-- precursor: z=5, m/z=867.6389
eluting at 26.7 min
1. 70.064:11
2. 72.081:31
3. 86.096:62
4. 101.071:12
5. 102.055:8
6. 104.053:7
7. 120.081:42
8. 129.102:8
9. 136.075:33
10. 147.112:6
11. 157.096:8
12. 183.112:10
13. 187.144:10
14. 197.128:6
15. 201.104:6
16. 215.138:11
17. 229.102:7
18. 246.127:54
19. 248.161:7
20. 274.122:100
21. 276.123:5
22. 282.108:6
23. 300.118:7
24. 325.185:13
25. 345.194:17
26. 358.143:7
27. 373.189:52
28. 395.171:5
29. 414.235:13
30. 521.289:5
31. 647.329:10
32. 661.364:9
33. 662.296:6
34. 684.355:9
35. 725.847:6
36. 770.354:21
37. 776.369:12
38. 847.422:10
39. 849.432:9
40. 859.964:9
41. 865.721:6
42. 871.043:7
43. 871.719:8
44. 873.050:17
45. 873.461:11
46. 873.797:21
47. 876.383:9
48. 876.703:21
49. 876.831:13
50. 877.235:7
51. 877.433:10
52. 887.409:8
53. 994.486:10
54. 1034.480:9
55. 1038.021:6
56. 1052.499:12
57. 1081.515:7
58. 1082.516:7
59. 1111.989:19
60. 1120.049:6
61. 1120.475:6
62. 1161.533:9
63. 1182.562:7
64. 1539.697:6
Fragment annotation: y9 1052.499; y13^2 725.847; b2 215.138; b4 414.235; y5-NH3 661.364; y9-H2O 1034.480; b2-H2O 197.128; b3-H2O 325.185; a2 187.144; int. PDS-H2O 282.108; int. PDS 300.118; immonium P 70.064; immonium V 72.081; immonium L/I 86.096; immonium Q 101.071; immonium E 102.055; immonium M 104.053; immonium F 120.081; immonium Y 136.075
Rank 1: LTQALTGQLSIPIKFEYSNGHVGNLMAPDSVSDDGLNIYR (0.60)
Observed mass: 4333.158 Da

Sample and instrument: Enzyme: trypsin. Tandem mass spectra were obtained by CID.